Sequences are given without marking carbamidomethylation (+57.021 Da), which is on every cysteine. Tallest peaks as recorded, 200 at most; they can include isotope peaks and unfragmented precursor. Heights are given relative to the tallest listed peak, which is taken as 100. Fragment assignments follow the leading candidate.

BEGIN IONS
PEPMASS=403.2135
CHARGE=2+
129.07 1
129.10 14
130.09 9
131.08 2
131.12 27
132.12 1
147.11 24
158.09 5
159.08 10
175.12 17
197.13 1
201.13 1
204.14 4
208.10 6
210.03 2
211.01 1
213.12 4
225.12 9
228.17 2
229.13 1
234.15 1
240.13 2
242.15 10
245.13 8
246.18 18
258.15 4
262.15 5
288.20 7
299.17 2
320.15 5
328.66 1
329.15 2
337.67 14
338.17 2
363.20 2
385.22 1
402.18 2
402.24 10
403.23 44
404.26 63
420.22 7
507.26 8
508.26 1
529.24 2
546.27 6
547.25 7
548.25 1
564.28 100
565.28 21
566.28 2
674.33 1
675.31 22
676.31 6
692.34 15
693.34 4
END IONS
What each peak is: 175.12 (y1), 262.15 (y2), 363.20 (y3), 420.22 (y4), 507.26 (y5), 564.28 (y6), 692.34 (y7), 242.15 (b2), 299.17 (b3), 158.09 (y1-NH3), 245.13 (y2-NH3), 546.27 (y6-H2O), 547.25 (y6-NH3), 674.33 (y7-H2O), 675.31 (y7-NH3), 337.67 (y7-H2O²⁺), 225.12 (b2-NH3), 131.08 (int. GT-CO), 159.08 (int. GT), 338.17 (y7-H2O²⁺ 13C), 508.26 (y5 13C), 548.25 (y6-NH3 13C), 565.28 (y6 13C), 566.28 (y6 13C2), 676.31 (y7-NH3 13C), 693.34 (y7 13C)
Peptide: LQGSGTSR [99%]
Modified residues: none | Formula: C31H56N12O13 | Mass error: +4.3 ppm | Intensity explained: 52% | Backbone bonds with an ion: 7 of 7 | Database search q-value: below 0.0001 | Observed mass: 804.412 Da

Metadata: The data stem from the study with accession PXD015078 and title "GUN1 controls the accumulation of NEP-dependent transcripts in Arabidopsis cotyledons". Species of origin: Arabidopsis thaliana. Conditions of this sample: strain: Col-0; genotype: wild type; material: seedlings (cotyledons); treatment: lincomycin; time: 6 days after sowing; extract: soluble protein fraction. Digest: trypsin. Data were collected on Q Exactive.